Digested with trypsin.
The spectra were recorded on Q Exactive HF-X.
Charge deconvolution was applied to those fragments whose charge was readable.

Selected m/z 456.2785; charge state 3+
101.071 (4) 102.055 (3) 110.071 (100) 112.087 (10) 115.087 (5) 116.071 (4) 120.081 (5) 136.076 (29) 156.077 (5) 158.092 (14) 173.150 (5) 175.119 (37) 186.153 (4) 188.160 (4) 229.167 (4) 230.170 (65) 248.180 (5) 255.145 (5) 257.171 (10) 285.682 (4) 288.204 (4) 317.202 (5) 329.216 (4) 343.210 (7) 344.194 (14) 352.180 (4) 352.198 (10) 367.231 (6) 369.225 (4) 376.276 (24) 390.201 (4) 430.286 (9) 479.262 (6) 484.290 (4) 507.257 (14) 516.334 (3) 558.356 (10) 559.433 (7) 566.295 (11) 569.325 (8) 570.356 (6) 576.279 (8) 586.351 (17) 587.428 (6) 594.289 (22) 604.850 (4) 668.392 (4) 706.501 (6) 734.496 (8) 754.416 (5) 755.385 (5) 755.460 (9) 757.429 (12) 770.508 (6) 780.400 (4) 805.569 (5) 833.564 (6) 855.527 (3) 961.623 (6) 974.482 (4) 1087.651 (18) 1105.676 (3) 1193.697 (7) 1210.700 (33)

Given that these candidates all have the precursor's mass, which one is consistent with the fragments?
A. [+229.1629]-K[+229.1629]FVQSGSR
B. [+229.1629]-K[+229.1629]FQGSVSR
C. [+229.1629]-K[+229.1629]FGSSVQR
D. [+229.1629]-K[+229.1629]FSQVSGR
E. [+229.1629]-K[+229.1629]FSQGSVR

A. b and y ions that find a matching peak: 7 for A, 5 for B, 4 for C, 4 for D and 4 for E.

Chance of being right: 95%
Interpreted peaks: 101.071 -> immonium Q | 112.087 -> immonium R-NH3 | 120.081 -> immonium F | 158.092 -> y1-NH3 | 175.119 -> y1 | 230.170 -> cleaved tag | 559.433 -> a1 | 587.428 -> b1 | 706.501 -> a2 | 734.496 -> b2 | 780.400 -> y7 | 805.569 -> a3 | 833.564 -> b3 | 961.623 -> b4 | 1105.676 -> b6